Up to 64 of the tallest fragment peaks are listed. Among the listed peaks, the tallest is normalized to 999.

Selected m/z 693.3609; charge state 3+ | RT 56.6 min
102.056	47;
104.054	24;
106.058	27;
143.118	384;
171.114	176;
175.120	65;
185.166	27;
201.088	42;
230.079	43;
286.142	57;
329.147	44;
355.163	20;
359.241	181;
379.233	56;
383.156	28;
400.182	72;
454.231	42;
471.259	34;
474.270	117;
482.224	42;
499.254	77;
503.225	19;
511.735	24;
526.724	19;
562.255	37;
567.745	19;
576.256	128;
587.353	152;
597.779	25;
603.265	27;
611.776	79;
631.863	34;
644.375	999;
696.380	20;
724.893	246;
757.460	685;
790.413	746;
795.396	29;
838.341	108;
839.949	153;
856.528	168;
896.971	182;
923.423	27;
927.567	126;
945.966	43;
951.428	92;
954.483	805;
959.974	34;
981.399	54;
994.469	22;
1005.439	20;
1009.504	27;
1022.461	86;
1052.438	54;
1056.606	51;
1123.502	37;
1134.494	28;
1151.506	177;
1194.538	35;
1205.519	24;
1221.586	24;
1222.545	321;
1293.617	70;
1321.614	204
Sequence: AVDNVMGEIAEAVIGLDALR, carrying a sodium ion in place of a proton (+21.982 Da) at an undetermined site
Estimated confidence: 90%
Organism: Nitratidesulfovibrio vulgaris; Precursor neutral mass: 2077.061 Da
Peak labels: 175.120: y1, 359.241: y3, 474.270: y4, 587.353: y5, 644.375: y6, 757.460: y7, 379.233: y7²⁺, 856.528: y8, 927.567: y9, 1056.606: y10, 696.380: y13²⁺, 724.893: y14²⁺, 790.413: y15²⁺, 839.949: y16²⁺, 896.971: y17²⁺, 954.483: y18²⁺, 171.114: b2, 286.142: b3, 400.182: b4, 499.254: b5, 838.341: b8, 951.428: b9, 1022.461: b10, 1151.506: b11, 1222.545: b12, 1321.614: b13, 945.966: y18-NH3²⁺, 383.156: b4-NH3, 482.224: b5-NH3, 1005.439: b10-NH3, 1205.519: b12-NH3, 143.118: a2, 471.259: a5, 994.469: a10, 1293.617: a13, 201.088: int(AE), 230.079: int(DN), 329.147: int(VDN), 102.056: immonium E, 104.054: immonium M

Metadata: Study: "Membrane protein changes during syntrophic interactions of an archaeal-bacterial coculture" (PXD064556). Species in the dataset: Nitratidesulfovibrio vulgaris str. Hildenborough and Methanococcus maripaludis S2. Sample details: material: whole cells; medium: CCMA medium, anaerobic, 37 °C; time: stationary phase. Proteins were subjected to digestion with trypsin. Fragment spectra were generated by HCD and measured on Orbitrap Exploris 480.